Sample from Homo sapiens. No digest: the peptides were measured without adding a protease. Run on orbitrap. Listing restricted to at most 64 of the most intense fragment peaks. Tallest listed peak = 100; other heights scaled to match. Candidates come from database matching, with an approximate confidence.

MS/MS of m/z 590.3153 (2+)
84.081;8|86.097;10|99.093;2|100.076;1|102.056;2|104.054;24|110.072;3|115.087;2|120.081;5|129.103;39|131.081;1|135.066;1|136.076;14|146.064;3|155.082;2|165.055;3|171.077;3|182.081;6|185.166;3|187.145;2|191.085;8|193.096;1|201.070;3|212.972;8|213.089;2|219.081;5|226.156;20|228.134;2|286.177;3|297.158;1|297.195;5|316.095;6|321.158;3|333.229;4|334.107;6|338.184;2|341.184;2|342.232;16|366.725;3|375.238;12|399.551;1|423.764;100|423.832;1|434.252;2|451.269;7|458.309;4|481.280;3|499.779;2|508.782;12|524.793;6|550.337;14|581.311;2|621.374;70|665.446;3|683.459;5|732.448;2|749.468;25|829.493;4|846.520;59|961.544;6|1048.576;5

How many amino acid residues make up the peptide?
Residues: 10.

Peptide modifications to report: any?
None to report.

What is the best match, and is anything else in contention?
MSDPKAVLRY, probability 0.99

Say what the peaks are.
182.081 y1 +Y | 338.184 y2 +R | 451.269 y3 +L | 550.337 y4 +V | 621.374 y5 +A | 749.468 y6 +K | 375.238 y6 2+ | 846.520 y7 +P | 423.764 y7 2+ | 961.544 y8 +D | 481.280 y8 2+ | 1048.576 y9 +S | 524.793 y9 2+ | 219.081 b2 +MS | 334.107 b3 +D | 499.779 b9 2+ | 321.158 y2-NH3 | 732.448 y6-NH3 | 366.725 y6-NH3 2+ | 829.493 y7-NH3 | 201.070 b2-H2O | 316.095 b3-H2O | 191.085 a2 | 581.311 precursor-H2O 2+ | 213.089 int DP | 226.156 int PK | 297.195 int PKA | 341.184 int DPK | 665.446 int PKAVLR | 84.081 imm. K-NH3 | 86.097 imm. L/I | 104.054 imm. M | 136.076 imm. Y